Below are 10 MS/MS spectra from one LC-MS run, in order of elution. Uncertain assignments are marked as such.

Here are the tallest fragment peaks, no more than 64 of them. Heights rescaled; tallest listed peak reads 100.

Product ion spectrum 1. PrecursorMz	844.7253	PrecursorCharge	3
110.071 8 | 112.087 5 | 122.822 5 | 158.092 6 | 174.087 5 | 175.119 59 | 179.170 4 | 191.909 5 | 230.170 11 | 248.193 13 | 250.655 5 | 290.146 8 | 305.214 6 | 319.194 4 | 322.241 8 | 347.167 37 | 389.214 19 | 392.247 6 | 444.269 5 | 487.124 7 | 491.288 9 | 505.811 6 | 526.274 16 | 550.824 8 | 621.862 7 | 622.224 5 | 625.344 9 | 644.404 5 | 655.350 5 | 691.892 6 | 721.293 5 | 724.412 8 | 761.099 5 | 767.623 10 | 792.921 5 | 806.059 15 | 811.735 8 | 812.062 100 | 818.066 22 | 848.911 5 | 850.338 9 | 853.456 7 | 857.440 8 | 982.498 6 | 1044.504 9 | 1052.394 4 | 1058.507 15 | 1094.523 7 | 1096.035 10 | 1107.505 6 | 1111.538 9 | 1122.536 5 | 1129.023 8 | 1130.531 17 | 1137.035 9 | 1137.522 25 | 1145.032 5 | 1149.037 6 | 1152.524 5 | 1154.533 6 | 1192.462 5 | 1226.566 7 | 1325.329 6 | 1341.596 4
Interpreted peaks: {"y1": 175.119, "y2": 290.146, "y3": 347.167, "y3++": 174.087, "y5": 622.224, "y6": 721.293, "y7": 850.338, "y9": 1052.394, "b5++": 444.269, "b7++": 550.824, "b9++": 621.862, "y1-NH3": 158.092, "y11-H3PO4": 1192.462, "b3-NH3": 644.404, "b11-H3PO4++": 691.892, "b13-H3PO4++": 792.921, "b14-H3PO4++": 857.440, "b17-H3PO4++": 1044.504, "b19-H3PO4++": 1130.531, "precursor-H3PO4+++": 812.062, "immonium R-NH3": 112.087, "whole tag": 305.214}
Assignment: [TMTpro]-TVRPEVNAAAS[Phospho]SDEVC[Carbamidomethyl]DGDR
Assignment confidence: fairly high
Modifications: a TMTpro tag on the N-terminus, phosphorylation on S11 and carbamidomethylation on C16
Monoisotopic mass: 2531.1284 Da
Intensity explained: 47%
Protein: Lysine-specific demethylase PHF2 (Phf2, Q9WTU0)
Position in protein: 448-467
Neutral mass: 2531.154 Da

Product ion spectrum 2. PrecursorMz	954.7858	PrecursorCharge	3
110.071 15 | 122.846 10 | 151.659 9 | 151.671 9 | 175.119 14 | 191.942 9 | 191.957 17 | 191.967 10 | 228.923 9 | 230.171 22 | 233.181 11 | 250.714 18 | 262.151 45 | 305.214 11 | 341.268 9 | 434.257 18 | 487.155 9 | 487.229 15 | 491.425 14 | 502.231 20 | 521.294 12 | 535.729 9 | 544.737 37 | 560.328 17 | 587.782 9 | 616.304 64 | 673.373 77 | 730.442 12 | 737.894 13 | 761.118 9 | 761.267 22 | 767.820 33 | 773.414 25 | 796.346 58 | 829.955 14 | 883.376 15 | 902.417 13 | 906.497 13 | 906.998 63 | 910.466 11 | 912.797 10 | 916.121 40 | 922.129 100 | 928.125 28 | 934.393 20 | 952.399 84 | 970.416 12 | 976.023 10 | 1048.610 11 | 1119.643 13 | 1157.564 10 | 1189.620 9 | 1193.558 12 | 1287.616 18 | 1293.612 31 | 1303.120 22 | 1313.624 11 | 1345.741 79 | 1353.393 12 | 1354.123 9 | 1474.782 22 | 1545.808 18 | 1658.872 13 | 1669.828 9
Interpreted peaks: {"y1": 175.119, "y2": 262.151, "y5": 616.304, "y6": 1048.610, "y7": 1119.643, "y7++": 560.328, "y9": 1345.741, "y9++": 673.373, "y10": 1474.782, "y10++": 737.894, "y11": 1545.808, "y11++": 773.414, "y12++": 829.955, "y14++": 906.998, "b1": 434.257, "b2": 521.294, "b4": 796.346, "b5": 883.376, "b6-H3PO4": 952.399, "precursor-H3PO4+++": 922.129, "int PEAK[TMTpro]": 730.442, "whole tag": 305.214}
Assignment: [TMTpro]-ESC[Carbamidomethyl]DSS[Phospho]PGLAEPEAK[TMTpro]PQESR
Assignment confidence: high
Modifications: a TMTpro tag on the N-terminus, carbamidomethylation on C3, phosphorylation on S6 and a TMTpro tag on K15
Monoisotopic mass: 2861.3400 Da
Intensity explained: 55%
Protein: Transforming acidic coiled-coil-containing protein 1 (Tacc1, Q6Y685)
Position in protein: 77-96
Neutral mass: 2861.336 Da

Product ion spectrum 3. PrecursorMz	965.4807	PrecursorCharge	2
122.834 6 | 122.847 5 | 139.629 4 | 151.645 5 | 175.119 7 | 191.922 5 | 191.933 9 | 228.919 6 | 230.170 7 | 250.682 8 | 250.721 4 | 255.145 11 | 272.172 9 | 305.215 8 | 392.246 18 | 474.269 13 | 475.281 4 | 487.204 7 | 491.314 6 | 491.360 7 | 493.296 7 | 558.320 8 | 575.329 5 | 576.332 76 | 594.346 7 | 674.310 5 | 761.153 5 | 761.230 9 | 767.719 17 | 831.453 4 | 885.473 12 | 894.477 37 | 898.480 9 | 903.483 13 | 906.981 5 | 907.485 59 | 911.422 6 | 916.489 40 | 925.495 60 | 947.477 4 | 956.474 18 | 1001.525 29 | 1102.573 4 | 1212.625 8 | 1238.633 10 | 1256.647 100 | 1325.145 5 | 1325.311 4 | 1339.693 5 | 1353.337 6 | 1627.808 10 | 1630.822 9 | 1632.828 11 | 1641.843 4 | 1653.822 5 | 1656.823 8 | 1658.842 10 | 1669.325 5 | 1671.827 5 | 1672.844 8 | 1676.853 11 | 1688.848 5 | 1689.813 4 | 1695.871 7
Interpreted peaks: {"y1": 175.119, "y2": 272.172, "y4": 474.269, "y9": 1001.525, "y10": 1102.573, "y12": 1256.647, "b1": 392.246, "b2": 493.296, "b3": 674.310, "y2-NH3": 255.145, "y12-H2O": 1238.633, "y13-H3PO4": 1339.693, "b2-H2O": 475.281, "b3-H3PO4": 576.332, "b6-H3PO4": 831.453, "b6-H2O": 911.422, "precursor-H3PO4++": 916.489, "precursor-H2O++": 956.474, "whole tag": 305.215}
Assignment: [TMTpro]-STT[Phospho]PGTPSTIETTPR
Assignment confidence: high
Modifications: a TMTpro tag on the N-terminus and phosphorylation on T3
Monoisotopic mass: 1928.9417 Da
Intensity explained: 45%
Protein: Protein CBFA2T1 (Runx1t1, Q61909)
Position in protein: 563-577
Neutral mass: 1928.947 Da

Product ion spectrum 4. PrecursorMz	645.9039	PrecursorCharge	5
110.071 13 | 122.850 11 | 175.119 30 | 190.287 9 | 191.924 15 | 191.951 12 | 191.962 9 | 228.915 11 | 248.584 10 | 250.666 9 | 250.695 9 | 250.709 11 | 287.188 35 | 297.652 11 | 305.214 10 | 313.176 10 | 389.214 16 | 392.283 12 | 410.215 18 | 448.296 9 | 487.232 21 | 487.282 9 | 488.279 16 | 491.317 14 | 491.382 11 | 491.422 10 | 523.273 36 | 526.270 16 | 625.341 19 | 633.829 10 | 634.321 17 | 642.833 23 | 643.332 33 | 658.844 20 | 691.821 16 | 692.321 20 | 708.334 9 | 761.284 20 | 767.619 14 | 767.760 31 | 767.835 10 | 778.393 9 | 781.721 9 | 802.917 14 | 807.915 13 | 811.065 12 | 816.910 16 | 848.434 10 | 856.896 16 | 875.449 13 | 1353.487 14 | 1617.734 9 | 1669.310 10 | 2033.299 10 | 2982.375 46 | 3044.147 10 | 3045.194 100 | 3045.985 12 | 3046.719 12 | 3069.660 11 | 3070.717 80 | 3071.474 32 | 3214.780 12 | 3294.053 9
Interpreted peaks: {"y1": 175.119, "y4": 523.273, "y7": 778.393, "y8": 875.449, "y12++": 691.821, "y12-H3PO4++": 642.833, "b2-H3PO4": 488.279, "b9-H3PO4++": 658.844, "b12-H3PO4++": 816.910, "b12-H2O++": 856.896, "immonium H": 110.071, "whole tag": 305.214, "y12-H3PO4++ iso1": 643.332, "y12++ iso1": 692.321}
Assignment: [TMTpro]-NS[Phospho]LSDDRLETQSLPSRS[Phospho]PPGTPNHR
Assignment confidence: low
Alternative assignments: [TMTpro]-NSLS[Phospho]DDRLETQSLPSRS[Phospho]PPGTPNHR - very low; [TMTpro]-NS[Phospho]LSDDRLETQSLPS[Phospho]RSPPGTPNHR - very low
These differ only in where the modification sits.
Protein: Tyrosine-protein phosphatase non-receptor type 4 (Ptpn4, Q9WU22)
Position in protein: 376-400
Neutral mass: 3224.483 Da

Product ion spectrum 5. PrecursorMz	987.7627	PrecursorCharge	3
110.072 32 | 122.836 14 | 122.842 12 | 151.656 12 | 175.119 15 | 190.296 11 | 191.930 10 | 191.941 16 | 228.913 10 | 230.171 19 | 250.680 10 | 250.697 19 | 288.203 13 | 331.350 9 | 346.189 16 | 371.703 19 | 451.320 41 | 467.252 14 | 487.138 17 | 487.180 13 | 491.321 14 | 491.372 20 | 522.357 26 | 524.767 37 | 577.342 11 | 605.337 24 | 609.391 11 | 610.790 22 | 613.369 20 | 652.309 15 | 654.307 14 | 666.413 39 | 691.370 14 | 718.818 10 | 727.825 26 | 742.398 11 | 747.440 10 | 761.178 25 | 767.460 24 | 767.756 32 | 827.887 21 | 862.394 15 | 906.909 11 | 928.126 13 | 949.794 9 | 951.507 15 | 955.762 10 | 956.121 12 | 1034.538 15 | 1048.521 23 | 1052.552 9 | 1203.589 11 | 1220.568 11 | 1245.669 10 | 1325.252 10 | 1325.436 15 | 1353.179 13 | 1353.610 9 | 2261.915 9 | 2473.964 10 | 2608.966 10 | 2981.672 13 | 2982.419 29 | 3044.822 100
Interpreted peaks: {"y1": 175.119, "y2": 288.203, "y5": 613.369, "b2": 605.337, "b3": 742.398, "b3++": 371.703, "a2": 577.342, "immonium H": 110.072}
Assignment: [TMTpro]-YHHVNSY[Phospho]DEDDTTEEEPVEIR
Assignment confidence: low
Alternative assignments: [TMTpro]-YHHVNSYDEDDT[Phospho]TEEEPVEIR - very low; [TMTpro]-YHHVNS[Phospho]YDEDDTTEEEPVEIR - very low; [TMTpro]-YHHVNSYDEDDTT[Phospho]EEEPVEIR - very low
These differ only in where the modification sits.
Protein: Microtubule-associated serine/threonine-protein kinase 1 (Mast1, Q9R1L5)
Position in protein: 684-704
Neutral mass: 2960.266 Da

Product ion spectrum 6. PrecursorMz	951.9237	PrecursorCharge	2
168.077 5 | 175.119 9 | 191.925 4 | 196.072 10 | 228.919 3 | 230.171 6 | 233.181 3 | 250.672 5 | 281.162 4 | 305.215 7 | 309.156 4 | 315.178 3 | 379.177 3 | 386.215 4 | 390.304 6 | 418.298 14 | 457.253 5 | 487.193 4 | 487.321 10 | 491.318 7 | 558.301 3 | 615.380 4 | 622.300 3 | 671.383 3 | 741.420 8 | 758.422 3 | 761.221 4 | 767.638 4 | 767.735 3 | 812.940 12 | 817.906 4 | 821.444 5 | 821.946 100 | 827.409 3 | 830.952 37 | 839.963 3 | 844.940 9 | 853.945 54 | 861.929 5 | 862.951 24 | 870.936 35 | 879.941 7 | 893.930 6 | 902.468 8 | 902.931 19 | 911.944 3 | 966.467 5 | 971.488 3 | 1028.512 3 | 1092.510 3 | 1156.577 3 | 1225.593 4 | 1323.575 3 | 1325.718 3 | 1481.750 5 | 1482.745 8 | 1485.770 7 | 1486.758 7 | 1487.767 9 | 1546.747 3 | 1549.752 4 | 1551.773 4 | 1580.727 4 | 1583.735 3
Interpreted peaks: {"y1": 175.119, "y3": 379.177, "y6": 622.300, "y10": 966.467, "b1": 418.298, "y3-CH4SO": 315.178, "y4-CH4SO": 386.215, "y5-CH4SO": 457.253, "y6-CH4SO": 558.301, "y7-CH4SO": 671.383, "y10-CH4SO": 902.468, "y12-H3PO4": 1092.510, "b2-H3PO4": 487.321, "b3-H3PO4": 615.380, "a1": 390.304, "precursor-H3PO4++": 902.931, "whole tag": 305.215}
Assignment: [TMTpro]-LS[Phospho]QGS[Phospho]GSSITAAGM[Oxidation]R
Assignment confidence: fairly high
Modifications: a TMTpro tag on the N-terminus, phosphorylation on S2, phosphorylation on S5 and oxidation on M14
Monoisotopic mass: 1901.8280 Da
Intensity explained: 19%
Protein: Ras/Rap GTPase-activating protein SynGAP (Syngap1, F6SEU4)
Position in protein: 891-905
Neutral mass: 1901.833 Da

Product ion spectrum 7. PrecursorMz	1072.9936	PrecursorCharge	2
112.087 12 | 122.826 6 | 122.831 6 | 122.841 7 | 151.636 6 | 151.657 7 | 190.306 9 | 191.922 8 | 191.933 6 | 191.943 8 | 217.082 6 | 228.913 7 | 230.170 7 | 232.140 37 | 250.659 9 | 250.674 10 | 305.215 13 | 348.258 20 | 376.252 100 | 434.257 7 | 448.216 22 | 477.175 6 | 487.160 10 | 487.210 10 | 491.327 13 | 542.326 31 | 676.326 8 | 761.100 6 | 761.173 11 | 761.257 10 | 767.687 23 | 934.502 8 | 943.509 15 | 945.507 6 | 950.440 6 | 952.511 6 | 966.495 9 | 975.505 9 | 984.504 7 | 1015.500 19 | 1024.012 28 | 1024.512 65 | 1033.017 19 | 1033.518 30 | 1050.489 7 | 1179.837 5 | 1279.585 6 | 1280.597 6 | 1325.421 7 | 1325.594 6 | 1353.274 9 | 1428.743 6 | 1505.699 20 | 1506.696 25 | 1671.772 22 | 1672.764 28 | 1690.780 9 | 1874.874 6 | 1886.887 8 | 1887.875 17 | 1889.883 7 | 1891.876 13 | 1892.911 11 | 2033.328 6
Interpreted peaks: {"y2": 232.140, "y4": 448.216, "y6": 676.326, "y9": 1050.489, "y11": 1279.585, "y13": 1505.699, "b1": 376.252, "y15-H3PO4": 1671.772, "b3-H3PO4": 542.326, "a1": 348.258, "precursor-H3PO4++": 1024.012, "immonium R-NH3": 112.087, "whole tag": 305.215, "precursor-H3PO4++ iso1": 1024.512, "y11 iso1": 1280.597, "y13 iso1": 1506.696, "y15-H3PO4 iso1": 1672.764}
Assignment: [TMTpro]-APS[Phospho]PETQTC[Carbamidomethyl]ILDTDGR
Assignment confidence: fairly high
Modifications: a TMTpro tag on the N-terminus, phosphorylation on S3 and carbamidomethylation on C9
Monoisotopic mass: 2143.9782 Da
Intensity explained: 51%
Protein: G-protein coupled receptor 151 protein (Gpr151, Q7TSN6)
Position in protein: 354-369
Neutral mass: 2143.973 Da

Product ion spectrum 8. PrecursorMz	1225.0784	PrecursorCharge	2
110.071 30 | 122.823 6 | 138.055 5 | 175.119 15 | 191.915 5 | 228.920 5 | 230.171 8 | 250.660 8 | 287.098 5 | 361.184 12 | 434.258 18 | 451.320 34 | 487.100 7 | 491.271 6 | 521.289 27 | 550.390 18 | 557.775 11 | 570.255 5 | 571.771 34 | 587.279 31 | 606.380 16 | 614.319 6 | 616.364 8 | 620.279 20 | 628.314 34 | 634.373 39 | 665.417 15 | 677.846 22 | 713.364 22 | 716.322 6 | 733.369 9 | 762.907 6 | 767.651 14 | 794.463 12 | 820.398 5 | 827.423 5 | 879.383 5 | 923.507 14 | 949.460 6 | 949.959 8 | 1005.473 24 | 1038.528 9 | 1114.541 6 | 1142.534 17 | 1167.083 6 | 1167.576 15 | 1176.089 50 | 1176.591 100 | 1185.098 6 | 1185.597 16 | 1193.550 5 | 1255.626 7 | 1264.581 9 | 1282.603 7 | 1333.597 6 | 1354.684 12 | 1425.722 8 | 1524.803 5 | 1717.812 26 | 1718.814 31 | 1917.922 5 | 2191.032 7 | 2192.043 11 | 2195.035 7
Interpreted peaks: {"y1": 175.119, "y3": 361.184, "y5": 587.279, "y6": 716.322, "y7": 879.383, "y10": 1193.550, "y11": 1264.581, "b1": 434.258, "b2": 521.289, "b3": 634.373, "y5-NH3": 570.255, "y12-H3PO4": 1333.597, "y16-H3PO4": 1717.812, "y18-H3PO4": 1917.922, "b3-H2O": 616.364, "a3": 606.380, "precursor-H3PO4++": 1176.089, "precursor-H3PO4++ iso1": 1176.591, "y16-H3PO4 iso1": 1718.814}
Assignment: [TMTpro]-ESLPSTVS[Phospho]ANSLYEPEGER
Assignment confidence: low
Alternative assignments: [TMTpro]-ESLPS[Phospho]TVSANSLYEPEGER - low; [TMTpro]-ESLPST[Phospho]VSANSLYEPEGER - very low
These differ only in where the modification sits.
Protein: Arf-GAP with coiled-coil, ANK repeat and PH domain-containing protein 2 (Acap2, Q6ZQK5)
Position in protein: 566-584
Neutral mass: 2448.142 Da

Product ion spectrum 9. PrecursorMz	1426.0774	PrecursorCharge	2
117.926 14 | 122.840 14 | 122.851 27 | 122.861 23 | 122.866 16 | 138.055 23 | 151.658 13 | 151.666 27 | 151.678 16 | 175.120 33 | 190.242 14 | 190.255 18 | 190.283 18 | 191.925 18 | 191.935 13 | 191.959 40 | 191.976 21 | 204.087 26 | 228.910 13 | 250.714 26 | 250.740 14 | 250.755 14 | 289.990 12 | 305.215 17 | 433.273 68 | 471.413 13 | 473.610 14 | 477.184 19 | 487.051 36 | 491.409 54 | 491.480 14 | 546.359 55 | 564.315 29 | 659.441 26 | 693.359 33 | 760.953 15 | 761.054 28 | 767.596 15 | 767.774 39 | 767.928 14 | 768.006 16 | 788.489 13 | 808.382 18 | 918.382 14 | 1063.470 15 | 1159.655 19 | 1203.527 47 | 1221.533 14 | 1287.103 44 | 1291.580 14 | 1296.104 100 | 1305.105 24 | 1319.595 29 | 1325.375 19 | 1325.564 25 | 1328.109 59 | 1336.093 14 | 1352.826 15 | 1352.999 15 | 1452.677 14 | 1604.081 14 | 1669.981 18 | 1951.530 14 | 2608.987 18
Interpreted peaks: {"y1": 175.120, "y4": 564.315, "y5": 693.359, "y6": 808.382, "b1": 433.273, "b2": 546.359, "b3": 659.441, "b4": 788.489, "y9-H3PO4": 1063.470, "y11-H3PO4": 1221.533, "whole tag": 305.215}
Assignment: [TMTpro]-QIIEM[Oxidation]S[Phospho]ADEDASGS[Phospho]EDEEFIR
Assignment confidence: low
Alternative assignments: [TMTpro]-QIIEM[Oxidation]SADEDAS[Phospho]GS[Phospho]EDEEFIR - very low; [TMTpro]-QIIEM[Oxidation]S[Phospho]ADEDAS[Phospho]GSEDEEFIR - very low
These differ only in where the modification sits.
Protein: Protein piccolo (Pclo, Q9QYX7)
Position in protein: 1494-1514
Neutral mass: 2850.140 Da

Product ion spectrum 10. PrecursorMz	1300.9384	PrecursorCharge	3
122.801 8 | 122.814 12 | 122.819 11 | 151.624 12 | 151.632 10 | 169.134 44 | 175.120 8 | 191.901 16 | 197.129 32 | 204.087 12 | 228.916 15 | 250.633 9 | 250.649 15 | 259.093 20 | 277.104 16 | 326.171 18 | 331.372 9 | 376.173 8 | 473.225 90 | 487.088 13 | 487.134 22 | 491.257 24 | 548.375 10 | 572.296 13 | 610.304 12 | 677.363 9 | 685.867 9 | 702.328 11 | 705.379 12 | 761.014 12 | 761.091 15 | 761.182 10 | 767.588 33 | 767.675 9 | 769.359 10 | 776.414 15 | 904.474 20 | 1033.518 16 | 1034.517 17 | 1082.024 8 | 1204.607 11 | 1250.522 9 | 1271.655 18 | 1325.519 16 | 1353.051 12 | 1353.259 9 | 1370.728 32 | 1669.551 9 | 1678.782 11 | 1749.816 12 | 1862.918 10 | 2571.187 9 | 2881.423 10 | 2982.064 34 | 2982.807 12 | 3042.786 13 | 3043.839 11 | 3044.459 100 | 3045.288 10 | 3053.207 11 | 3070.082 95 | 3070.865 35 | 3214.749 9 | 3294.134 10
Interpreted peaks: {"y2": 277.104, "y3": 376.173, "y4": 473.225, "y5": 572.296, "b4": 705.379, "b5": 776.414, "b6": 904.474, "b7": 1033.518, "y2-H2O": 259.093, "b13-H3PO4": 1678.782, "b15-H3PO4": 1862.918, "int PVE": 326.171, "b7 iso1": 1034.517}
Assignment: [TMTpro]-AEEAAQENAS[Phospho]DYLAIPS[Phospho]ENK[TMTpro]ENSVVPVEE
Assignment confidence: low
Alternative assignments: [TMTpro]-AEEAAQENAS[Phospho]DYLAIPSENK[TMTpro]ENS[Phospho]VVPVEE - very low
These differ only in where the modification sits.
Protein: Sodium channel regulatory subunit beta-3 (Scn3b, Q8BHK2)
Position in protein: 187-215
Neutral mass: 3899.793 Da

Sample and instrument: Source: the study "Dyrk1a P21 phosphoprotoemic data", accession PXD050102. Sample organism: Mus musculus. Conditions of this sample: material: whole brain; time: postnatal day 21; extract: phosphopeptide immunoaffinity enrichment. Digestion: trypsin. The fragmentation method was HCD, and the measurements were made on Orbitrap Fusion.